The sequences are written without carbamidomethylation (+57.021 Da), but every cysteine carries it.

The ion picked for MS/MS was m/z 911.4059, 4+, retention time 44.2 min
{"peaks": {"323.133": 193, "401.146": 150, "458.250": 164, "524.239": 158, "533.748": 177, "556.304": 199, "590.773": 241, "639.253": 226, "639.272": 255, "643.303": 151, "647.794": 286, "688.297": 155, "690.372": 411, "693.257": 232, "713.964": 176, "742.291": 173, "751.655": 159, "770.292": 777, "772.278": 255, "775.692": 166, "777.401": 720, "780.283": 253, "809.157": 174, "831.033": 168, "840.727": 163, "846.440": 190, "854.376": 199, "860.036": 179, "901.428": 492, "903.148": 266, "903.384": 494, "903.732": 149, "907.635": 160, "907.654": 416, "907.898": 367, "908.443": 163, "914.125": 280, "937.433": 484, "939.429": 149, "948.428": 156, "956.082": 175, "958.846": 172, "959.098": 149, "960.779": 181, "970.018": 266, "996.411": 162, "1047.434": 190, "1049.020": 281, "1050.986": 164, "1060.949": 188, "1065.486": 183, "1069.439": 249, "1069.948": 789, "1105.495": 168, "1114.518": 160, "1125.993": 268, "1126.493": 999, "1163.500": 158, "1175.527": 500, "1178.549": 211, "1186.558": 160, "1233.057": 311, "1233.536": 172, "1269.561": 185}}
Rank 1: unidentified
Precursor neutral mass: 3641.594 Da

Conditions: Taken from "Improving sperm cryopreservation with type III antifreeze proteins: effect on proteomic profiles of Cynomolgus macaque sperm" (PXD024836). The sample: organism: Macaca fascicularis; material: sperm. Peptides were generated by digestion with trypsin. Data acquired on timsTOF Pro.